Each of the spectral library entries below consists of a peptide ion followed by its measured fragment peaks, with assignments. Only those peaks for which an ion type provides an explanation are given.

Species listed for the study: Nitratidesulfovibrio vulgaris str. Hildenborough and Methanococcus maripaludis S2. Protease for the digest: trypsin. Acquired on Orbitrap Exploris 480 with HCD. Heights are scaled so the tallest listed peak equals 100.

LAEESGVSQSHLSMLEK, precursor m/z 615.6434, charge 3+
1) 102.055,21 "imm. E"
2) 104.053,17 "imm. M"
3) 110.072,16 "imm. H"
4) 129.102,62 "y1-H2O"
5) 130.087,19 "y1-NH3"
6) 147.113,42 "y1"
7) 157.134,96 "a2"
8) 185.129,100 "b2"
9) 258.145,17 "y2-H2O"
10) 276.156,22 "y2"
11) 314.172,17 "b3"
12) 389.241,15 "y3"
13) 580.291,61 "y10 2+"
14) 607.313,39 "y5"
15) 629.833,14 "y11 2+"
16) 658.338,43 "y12 2+"
17) 701.855,91 "y13 2+"
18) 720.399,23 "y6"
19) 757.371,25 "y14-H2O 2+"
20) 766.376,39 "y14 2+"
21) 821.894,33 "y15-H2O 2+"
22) 830.898,52 "y15 2+"
23) 866.417,44 "y16 2+"
24) 944.488,35 "y8"
25) 1072.550,18 "y9"
26) 1159.580,63 "y10"
ID confidence: 0.99

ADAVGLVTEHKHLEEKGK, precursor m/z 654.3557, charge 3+
1) 110.071,7 "imm. H"
2) 129.102,43 "y1-H2O"
3) 147.113,9 "y1"
4) 159.077,7 "a2"
5) 187.072,19 "b2"
6) 204.134,6 "y2"
7) 258.109,43 "b3"
8) 329.183,8 "a4"
9) 357.178,6 "b4"
10) 553.313,6 "y9 2+"
11) 668.355,17 "y11 2+"
12) 703.396,5 "y6"
13) 717.890,21 "y12 2+"
14) 765.428,6 "y13-H2O 2+"
15) 774.438,12 "y13 2+"
16) 793.938,10 "y14-H2O 2+"
17) 802.943,100 "y14 2+"
18) 840.458,9 "y7"
19) 852.478,21 "y15 2+"
20) 888.001,13 "y16 2+"
21) 888.502,16 "y16 2+ isotope"
22) 968.557,5 "y8"
ID confidence: 0.99

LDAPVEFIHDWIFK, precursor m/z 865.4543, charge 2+
1) 110.072,20 "imm. H"
2) 120.081,82 "imm. F"
3) 129.103,100 "y1-H2O"
4) 130.087,17 "y1-NH3"
5) 147.114,43 "y1"
6) 159.092,19 "imm. W"
7) 201.124,38 "a2"
8) 229.119,54 "b2"
9) 294.182,53 "y2"
10) 300.155,28 "b3"
11) 593.352,24 "y4"
12) 708.381,21 "y5"
13) 715.878,94 "y11 2+"
14) 751.397,48 "y12 2+"
15) 845.429,44 "y6"
16) 958.521,27 "y7"
17) 1105.597,36 "y8"
18) 1234.621,36 "y9"
19) 1430.745,31 "y11"
ID confidence: 0.99

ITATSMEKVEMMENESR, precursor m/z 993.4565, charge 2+
1) 175.119,10 "y1"
2) 187.145,10 "a2"
3) 197.129,15 "b2-H2O"
4) 215.139,16 "b2"
5) 262.152,26 "y2"
6) 268.166,20 "b3-H2O"
7) 369.214,8 "b4-H2O"
8) 387.226,9 "b4"
9) 456.251,15 "b5-H2O"
10) 505.238,21 "y4"
11) 587.287,10 "b6-H2O"
12) 605.300,8 "b6"
13) 626.792,9 "y10 2+"
14) 634.280,17 "y5"
15) 716.329,9 "b7-H2O"
16) 734.340,12 "b7"
17) 756.828,8 "y12 2+"
18) 765.321,28 "y6"
19) 800.349,16 "y13 2+"
20) 842.364,5 "y14-NH3 2+"
21) 850.871,26 "y14 2+"
22) 862.437,13 "b8"
23) 886.390,44 "y15 2+"
24) 896.363,42 "y7"
25) 928.404,6 "y16-NH3 2+"
26) 936.914,36 "y16 2+"
27) 943.494,7 "b9-H2O"
28) 961.506,35 "b9"
29) 984.451,42 "prec-H2O 2+"
30) 984.950,56 "prec-NH3 2+"
31) 1007.390,5 "y8-H2O"
32) 1025.405,100 "y8"
33) 1090.546,16 "b10"
34) 1124.473,91 "y9"
35) 1221.590,7 "b11"
36) 1252.569,58 "y10"
37) 1381.612,45 "y11"
38) 1512.656,20 "y12"
39) 1599.684,20 "y13"
ID confidence: 0.99

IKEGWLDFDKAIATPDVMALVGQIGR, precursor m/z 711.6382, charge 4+
1) 104.053,21 "imm. M"
2) 157.134,3 "AI-CO internal"
3) 175.120,3 "y1"
4) 185.129,3 "AI internal"
5) 186.088,2 "GQ internal"
6) 203.086,2 "MA internal"
7) 213.088,8 "PD internal"
8) 232.142,7 "y2"
9) 242.187,4 "b2"
10) 312.157,6 "PDV internal"
11) 315.192,3 "y6 2+"
12) 328.201,2 "y3-NH3"
13) 345.225,6 "y3"
14) 371.734,2 "y7 2+"
15) 473.285,10 "y4"
16) 513.281,3 "y5-NH3"
17) 514.236,3 "PDVMA internal"
18) 530.307,100 "y5"
19) 612.352,2 "y6-NH3"
20) 614.328,3 "b5"
21) 629.376,64 "y6"
22) 708.879,3 "b12 2+"
23) 727.412,3 "b6"
24) 742.460,29 "y7"
25) 744.405,3 "b13 2+"
26) 785.918,5 "b14-H2O 2+"
27) 794.925,17 "b14 2+"
28) 813.498,24 "y8"
29) 842.447,3 "b7"
30) 891.963,3 "b16-H2O 2+"
31) 900.969,42 "b16 2+"
32) 941.496,8 "b17-H2O 2+"
33) 944.537,8 "y9"
34) 950.501,39 "b17 2+"
35) 1007.028,2 "b18-H2O 2+"
36) 1007.512,3 "b18-NH3 2+"
37) 1016.022,11 "b18 2+"
38) 1042.547,3 "b19-H2O 2+"
39) 1051.544,17 "b19 2+"
40) 1104.541,3 "b9"
41) 1108.084,3 "b20 2+"
42) 1416.774,3 "b12"
43) 1487.801,2 "b13"
44) 1588.847,2 "b14"
ID confidence: 0.98